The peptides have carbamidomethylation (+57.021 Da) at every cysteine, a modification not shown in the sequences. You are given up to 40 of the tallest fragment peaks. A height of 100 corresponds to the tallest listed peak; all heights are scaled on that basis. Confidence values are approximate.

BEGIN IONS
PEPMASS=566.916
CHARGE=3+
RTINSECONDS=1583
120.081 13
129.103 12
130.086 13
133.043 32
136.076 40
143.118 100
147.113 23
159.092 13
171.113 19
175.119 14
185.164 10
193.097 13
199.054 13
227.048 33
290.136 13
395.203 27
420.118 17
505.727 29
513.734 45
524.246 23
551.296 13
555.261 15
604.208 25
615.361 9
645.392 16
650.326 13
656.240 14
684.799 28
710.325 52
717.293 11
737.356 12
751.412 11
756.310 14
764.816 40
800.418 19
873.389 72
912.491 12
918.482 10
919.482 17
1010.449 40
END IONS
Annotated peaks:
mz,ion
175.12,y1
395.20,y3
524.25,y4
710.33,y5
873.39,y6
1010.45,y7
505.73,y7++
555.26,y8++
684.80,y11++
764.82,y12++
171.11,b2
756.31,y12-NH3++
143.12,a2
420.12,int CGSD
133.04,immonium C(cam)
136.08,immonium Y
159.09,immonium W
Likeliest peptide: GICGSDVHYWEYGR [0.99]
Modifications: only the fixed ones | Chemical formula: C75H103N21O23S | Calculated monoisotopic mass: 1697.7256 Da | Cleavages seen: 9 of 13 | Organism: Homo sapiens | Measured neutral mass: 1697.726 Da

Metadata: Sampled organism(s): Homo sapiens. Conditions of this sample: run type: fraction series; strain: Hep3B; material: cells; health: hepatocellular carcinoma; method: Q Exactive, data-dependent LC-MS/MS; fraction: fraction 3. Method used for fragmentation: HCD.